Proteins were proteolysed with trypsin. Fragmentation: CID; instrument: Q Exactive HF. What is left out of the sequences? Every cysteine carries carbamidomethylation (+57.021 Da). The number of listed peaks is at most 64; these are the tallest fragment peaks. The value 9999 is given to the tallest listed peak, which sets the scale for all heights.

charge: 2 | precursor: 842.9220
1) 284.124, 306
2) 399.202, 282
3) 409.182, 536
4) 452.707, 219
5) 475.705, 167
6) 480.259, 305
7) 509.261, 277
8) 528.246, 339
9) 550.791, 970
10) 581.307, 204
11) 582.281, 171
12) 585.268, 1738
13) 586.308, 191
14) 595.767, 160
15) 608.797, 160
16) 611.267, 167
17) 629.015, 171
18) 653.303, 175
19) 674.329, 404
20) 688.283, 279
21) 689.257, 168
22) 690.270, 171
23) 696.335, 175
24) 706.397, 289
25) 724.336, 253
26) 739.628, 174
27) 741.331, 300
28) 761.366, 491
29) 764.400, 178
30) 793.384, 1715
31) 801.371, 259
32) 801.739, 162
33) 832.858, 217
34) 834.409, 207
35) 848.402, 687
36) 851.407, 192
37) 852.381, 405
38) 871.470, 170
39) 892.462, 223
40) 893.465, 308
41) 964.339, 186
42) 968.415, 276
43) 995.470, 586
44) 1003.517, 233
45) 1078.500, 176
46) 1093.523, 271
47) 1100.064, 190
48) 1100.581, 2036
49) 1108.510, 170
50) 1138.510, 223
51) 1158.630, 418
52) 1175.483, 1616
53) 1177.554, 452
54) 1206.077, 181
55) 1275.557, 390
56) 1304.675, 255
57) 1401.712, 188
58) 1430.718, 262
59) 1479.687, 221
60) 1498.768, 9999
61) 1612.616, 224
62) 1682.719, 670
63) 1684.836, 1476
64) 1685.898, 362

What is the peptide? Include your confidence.
DAPPFGPPIPN(deam)GTTFR, 95%

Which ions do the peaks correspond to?
581.307  y(5)
696.335  y(6)
793.384  y(7)
1003.517  y(9)
1100.581  y(10)
550.791  y(10)(2+)
1304.675  y(12)
1401.712  y(13)
1498.768  y(14)
284.124  b(3)
528.246  b(5)
585.268  b(6)
892.462  b(9)
761.366  b(8)-18
834.409  precursor-17(2+)
1684.836  precursor
399.202  internal PPFG

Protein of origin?
Signal-induced proliferation-associated 1-like protein 3 (Sipa1l3, G3X9J0), residues 766 to 781.

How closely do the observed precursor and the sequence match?
Calculated m/z 842.9201 implies an error of +2.2 ppm.